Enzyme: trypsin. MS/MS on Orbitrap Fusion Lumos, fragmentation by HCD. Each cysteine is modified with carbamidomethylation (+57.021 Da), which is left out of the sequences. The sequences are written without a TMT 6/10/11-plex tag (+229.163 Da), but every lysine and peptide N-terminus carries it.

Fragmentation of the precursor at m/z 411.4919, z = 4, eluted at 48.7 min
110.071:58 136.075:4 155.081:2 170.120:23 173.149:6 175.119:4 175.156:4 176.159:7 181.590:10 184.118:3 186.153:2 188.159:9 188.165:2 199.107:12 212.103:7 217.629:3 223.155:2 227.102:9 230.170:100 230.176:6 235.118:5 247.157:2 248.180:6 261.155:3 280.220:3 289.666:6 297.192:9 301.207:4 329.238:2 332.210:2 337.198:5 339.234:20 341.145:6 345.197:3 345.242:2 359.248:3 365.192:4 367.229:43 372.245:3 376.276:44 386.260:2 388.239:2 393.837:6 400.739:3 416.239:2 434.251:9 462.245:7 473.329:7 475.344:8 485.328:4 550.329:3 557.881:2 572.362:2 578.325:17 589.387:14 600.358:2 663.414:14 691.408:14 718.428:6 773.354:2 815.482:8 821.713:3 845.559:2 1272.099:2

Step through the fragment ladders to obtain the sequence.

Since the precursor at m/z 411.4919 has charge 4+, its neutral mass is 1641.938 Da.

y series | from C-terminus | start H2O + H+ (19.018):
y1 376.276: +357.258 = K(+229.16)
y2 475.344: +99.068 = V
y3 589.387: +114.043 = N
y4 718.428: +129.041 = E
y5 815.482: +97.054 = P
From the last y ion to the whole peptide (MH+): 827.46 = an unresolved gap

With a proton (1.007) as the starting point, the b ladder from the N-terminus reads:
b1 367.229: +366.222 = H with the terminal +229.16
b? 578.325: +211.096 = perhaps N + P (order unknown)
b? 691.408: +113.083 = L/I

Across the two ladders, b 691.408 to the complement of y 815.482: 137.06 = H

Sequence with mass gaps: H{211.096}LHPENVK. I and L are not distinguished.

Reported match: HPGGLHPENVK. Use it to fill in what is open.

PGG weighs 211.096, for the gap of 211.096.
Peptide mass: 1641.936 Da (calculated).

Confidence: 0.99
Fragment assignments: y1+ at 376.276 | y2+ at 475.344 | y3+ at 589.387 | y4+ at 718.428 | y5+ at 815.482 | b1+ at 367.229 | b1++ at 184.118 | b3++ at 261.155 | b4+ at 578.325 | b4++ at 289.666 | b5+ at 691.408 | y1-NH3+ at 359.248 | y3-NH3+ at 572.362 | a1+ at 339.234 | a4+ at 550.329 | a5+ at 663.414 | internal PG at 155.081 | internal PE-CO at 199.107 | internal PGG at 212.103 | internal PE at 227.102 | internal HP at 235.118 | internal PEN at 341.145 | internal GGLH at 365.192 | internal PGGLH at 462.245 | immonium H at 110.071 | whole tag at 230.170